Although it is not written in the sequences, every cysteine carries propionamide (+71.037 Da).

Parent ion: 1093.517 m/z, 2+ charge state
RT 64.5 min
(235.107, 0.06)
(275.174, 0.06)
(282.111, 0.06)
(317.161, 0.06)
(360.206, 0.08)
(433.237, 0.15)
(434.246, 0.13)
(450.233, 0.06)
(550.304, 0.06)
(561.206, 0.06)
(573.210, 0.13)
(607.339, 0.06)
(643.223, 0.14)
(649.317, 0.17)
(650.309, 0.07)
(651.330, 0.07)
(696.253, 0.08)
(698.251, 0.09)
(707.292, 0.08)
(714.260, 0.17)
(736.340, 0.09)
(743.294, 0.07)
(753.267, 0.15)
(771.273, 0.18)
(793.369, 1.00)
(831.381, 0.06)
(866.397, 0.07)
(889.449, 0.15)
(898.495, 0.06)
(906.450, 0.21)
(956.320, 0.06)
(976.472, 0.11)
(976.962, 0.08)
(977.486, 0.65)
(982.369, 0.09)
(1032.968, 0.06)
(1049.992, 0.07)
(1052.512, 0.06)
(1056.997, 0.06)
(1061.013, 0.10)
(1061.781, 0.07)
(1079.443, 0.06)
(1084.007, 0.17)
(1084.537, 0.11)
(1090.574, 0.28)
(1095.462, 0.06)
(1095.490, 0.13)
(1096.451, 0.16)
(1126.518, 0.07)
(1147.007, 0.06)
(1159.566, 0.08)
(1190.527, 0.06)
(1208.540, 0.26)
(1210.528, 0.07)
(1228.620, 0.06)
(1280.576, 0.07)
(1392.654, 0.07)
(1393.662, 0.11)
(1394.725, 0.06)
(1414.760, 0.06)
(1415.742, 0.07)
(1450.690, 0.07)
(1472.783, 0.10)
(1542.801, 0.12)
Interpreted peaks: y2 +QK at 275.174, y4 +SA at 433.237, y6 +SE at 649.317, y7 +S at 736.340, y8 +G at 793.369, y9 +I at 906.450, y10 +A at 977.486, y11 +I at 1090.574, y14 +PNL at 1414.760, y16 +AG at 1542.801, b2 +SF at 235.107, b5 +CSM[+15.9949] at 643.223, b6 +A at 714.260, b7 +G at 771.273, b9 +PN at 982.369, b10 +L at 1095.462, b11 +I at 1208.540, b13 +AI at 1392.654, b6-H2O at 696.253, b7-H2O at 753.267, b11-H2O at 1190.527, precursor-CH4SO++ at 1061.013, precursor-H2O++ at 1084.007, b13 isotope at 1393.662
Sequence: SFCSM[+15.9949]AGPNLIAIGSSESAQK at M+1
Estimated confidence: 65%
Other possibilities: SFCSM[+15.9949]AGPN[+0.9840]LIAIGSSESAQK [20%]
From protein: N(G),N(G)-dimethylarginine dimethylaminohydrolase 1 (DDAH1, O94760) | Position in protein: 176-196 | Neutral mass: 2185.019 Da (M+1 peak)

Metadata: The sample is from Homo sapiens. Conditions of this sample: material: cerebral cortex; clinical group: Alzheimer disease; extract: sarkosyl-insoluble fraction. Digested with trypsin. The peptides were measured on timsTOF Pro.